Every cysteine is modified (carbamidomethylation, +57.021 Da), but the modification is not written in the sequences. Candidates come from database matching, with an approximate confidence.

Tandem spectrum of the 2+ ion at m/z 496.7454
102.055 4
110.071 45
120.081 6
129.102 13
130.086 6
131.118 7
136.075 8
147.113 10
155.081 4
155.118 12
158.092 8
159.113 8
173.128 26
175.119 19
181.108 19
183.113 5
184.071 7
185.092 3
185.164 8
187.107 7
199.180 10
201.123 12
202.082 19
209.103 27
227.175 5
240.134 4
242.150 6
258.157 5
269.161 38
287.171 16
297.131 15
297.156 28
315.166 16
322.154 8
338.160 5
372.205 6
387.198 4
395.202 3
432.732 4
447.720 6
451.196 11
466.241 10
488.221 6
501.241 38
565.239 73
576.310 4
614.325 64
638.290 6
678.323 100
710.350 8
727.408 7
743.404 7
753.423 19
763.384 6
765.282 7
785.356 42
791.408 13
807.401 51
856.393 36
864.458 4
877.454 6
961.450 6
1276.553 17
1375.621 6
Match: GGSIINEM(+15.99)R
Reliability: confident
Other possibilities: none
PTMs: oxidation on M8
Formula: C39H69N13O15S
Bond coverage: 6 of 8
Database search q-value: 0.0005
Neutral mass: 991.476 Da
Order taken from the database: G1-S3
Peak labels: 678.323 y5 | 565.239 y4 | 614.325 y5-CH4SO | 501.241 y4-CH4SO | 297.156 b4-H2O | 175.119 y1 | 202.082 b3 | 287.171 a4 | 315.166 b4 | 791.408 y6 | 451.196 y3 | 158.092 y1-NH3 | 322.154 y2 | 184.071 b3-H2O | 727.408 y6-CH4SO | 258.157 y2-CH4SO | 387.198 y6-H2O++ | 102.055 Imm-E

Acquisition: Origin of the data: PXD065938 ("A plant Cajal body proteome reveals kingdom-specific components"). Sampled organism(s): Nicotiana benthamiana. Experimental condition: material: leaf nuclear fractions and isolated Cajal bodies; extract: fluorescence-activated sorted nuclei and particles, crosslink reversed; method: label-free, Orbitrap Exploris 480, top20 HCD; pooled peak list. Enzyme: trypsin. These are deconvoluted peaks, so an ion of higher charge, the precursor included, can appear at its 1+ m/z.